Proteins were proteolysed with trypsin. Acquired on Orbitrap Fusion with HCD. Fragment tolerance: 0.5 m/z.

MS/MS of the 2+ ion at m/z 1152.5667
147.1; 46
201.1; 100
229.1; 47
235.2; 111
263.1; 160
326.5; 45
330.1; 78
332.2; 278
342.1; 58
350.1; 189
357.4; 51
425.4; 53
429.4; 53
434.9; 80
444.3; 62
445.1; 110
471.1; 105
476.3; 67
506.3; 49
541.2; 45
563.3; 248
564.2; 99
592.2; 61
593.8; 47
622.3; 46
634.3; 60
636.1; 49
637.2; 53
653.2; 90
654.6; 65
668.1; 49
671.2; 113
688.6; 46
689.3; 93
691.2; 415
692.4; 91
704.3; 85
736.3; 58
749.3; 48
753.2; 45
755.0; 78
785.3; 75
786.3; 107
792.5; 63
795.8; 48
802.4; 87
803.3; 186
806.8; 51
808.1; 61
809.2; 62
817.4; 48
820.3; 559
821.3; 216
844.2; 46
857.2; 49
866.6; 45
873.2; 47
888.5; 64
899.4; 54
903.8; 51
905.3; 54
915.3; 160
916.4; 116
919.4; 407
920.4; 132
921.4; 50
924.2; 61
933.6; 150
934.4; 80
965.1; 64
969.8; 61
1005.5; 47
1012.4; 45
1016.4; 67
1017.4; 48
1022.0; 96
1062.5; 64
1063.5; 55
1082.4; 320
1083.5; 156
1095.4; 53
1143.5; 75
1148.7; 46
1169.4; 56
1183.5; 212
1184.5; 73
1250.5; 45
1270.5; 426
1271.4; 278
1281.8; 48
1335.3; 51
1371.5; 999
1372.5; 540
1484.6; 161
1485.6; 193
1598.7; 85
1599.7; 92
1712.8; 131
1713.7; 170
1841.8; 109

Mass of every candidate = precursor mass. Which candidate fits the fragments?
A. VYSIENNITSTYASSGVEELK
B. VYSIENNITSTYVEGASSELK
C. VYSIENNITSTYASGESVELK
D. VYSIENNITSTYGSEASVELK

Best fit: B
Count of matched b and y ions: 18 for A, 22 for B, 19 for C and 18 for D.

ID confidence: almost certain, 99%
Fragment ions: 147.1 -> y1 | 263.1 -> b2 | 332.2 -> b3-H2O | 350.1 -> b3 | 445.1 -> b4-H2O | 476.3 -> y4 | 563.3 -> y5 | 592.2 -> b5 | 634.3 -> y6 | 689.3 -> b6-NH3 | 691.2 -> y7 | 692.4 -> y7 iso1 | 802.4 -> y8-H2O or b7-H2O | 803.3 -> y8-NH3 or b7-NH3 | 820.3 -> y8 or b7 | 905.3 -> a8 | 915.3 -> b8-H2O | 919.4 -> y9 | 920.4 -> y9 iso1 | 1016.4 -> b9-H2O | 1082.4 -> y10 | 1083.5 -> y10 iso1 | 1143.5 -> precursor-H2O^2 | 1183.5 -> y11 | 1184.5 -> y11 iso1 | 1270.5 -> y12 | 1271.4 -> y12 iso1 | 1371.5 -> y13 | 1372.5 -> y13 iso1 | 1484.6 -> b13 or y14 | 1598.7 -> y15 | 1599.7 -> y15 iso1 | 1712.8 -> y16 | 1713.7 -> a16 | 1841.8 -> y17